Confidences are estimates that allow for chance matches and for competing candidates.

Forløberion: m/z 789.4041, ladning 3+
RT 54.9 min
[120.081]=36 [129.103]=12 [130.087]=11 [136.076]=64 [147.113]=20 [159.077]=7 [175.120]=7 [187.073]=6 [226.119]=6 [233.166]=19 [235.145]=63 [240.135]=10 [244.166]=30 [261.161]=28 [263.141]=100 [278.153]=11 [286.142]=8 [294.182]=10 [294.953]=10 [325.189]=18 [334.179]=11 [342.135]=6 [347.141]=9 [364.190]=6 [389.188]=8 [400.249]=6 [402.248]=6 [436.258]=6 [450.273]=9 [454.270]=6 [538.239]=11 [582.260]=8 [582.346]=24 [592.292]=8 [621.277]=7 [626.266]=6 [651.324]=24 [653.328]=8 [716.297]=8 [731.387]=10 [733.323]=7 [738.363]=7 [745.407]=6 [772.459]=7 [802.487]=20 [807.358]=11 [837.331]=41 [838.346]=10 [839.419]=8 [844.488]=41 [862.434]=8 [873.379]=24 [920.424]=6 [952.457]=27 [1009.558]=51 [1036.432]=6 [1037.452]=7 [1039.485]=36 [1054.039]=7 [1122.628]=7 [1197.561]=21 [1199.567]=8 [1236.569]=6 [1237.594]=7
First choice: VYAFLHIPVQSASDSVLMEMK at M+1 [0.90]
Modified residues: none; Elemental formula: C107H169N25O31S2; Bond coverage: 11 of 20; Protein's organism: Homo sapiens; Neutral mass: 2365.190 Da (M+1 peak)
Assignments:
[120.081]=36[immonium F] [129.103]=12[y1-18] [130.087]=11[y1-17] [136.076]=64[immonium Y] [147.113]=20[y1] [159.077]=7[internal SA] [175.120]=7[?] [187.073]=6[?] [226.119]=6[?] [233.166]=19[internal FL-28] [235.145]=63[a2] [240.135]=10[?] [244.166]=30[?] [261.161]=28[internal FL] [263.141]=100[b2] [278.153]=11[y2] [286.142]=8[?] [294.182]=10[?] [294.953]=10[?] [325.189]=18[internal PVQ] [334.179]=11[b3] [342.135]=6[?] [347.141]=9[?] [364.190]=6[?] [389.188]=8[y3-18] [400.249]=6[?] [402.248]=6[?] [436.258]=6[?] [450.273]=9[?] [454.270]=6[?] [538.239]=11[y4] [582.260]=8[?] [582.346]=24[?] [592.292]=8[?] [621.277]=7[?] [626.266]=6[?] [651.324]=24[y5] [653.328]=8[?] [716.297]=8[?] [731.387]=10[b6] [733.323]=7[?] [738.363]=7[?] [745.407]=6[?] [772.459]=7[?] [802.487]=20[?] [807.358]=11[?] [837.331]=41[?] [838.346]=10[?] [839.419]=8[?] [844.488]=41[b7] [862.434]=8[?] [873.379]=24[?] [920.424]=6[?] [952.457]=27[y8] [1009.558]=51[?] [1036.432]=6[?] [1037.452]=7[?] [1039.485]=36[y9] [1054.039]=7[?] [1122.628]=7[?] [1197.561]=21[y11] [1199.567]=8[?] [1236.569]=6[?] [1237.594]=7[?]

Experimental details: Species sampled: Homo sapiens. The proteins underwent trypsin digestion. Fragmentation was carried out by HCD.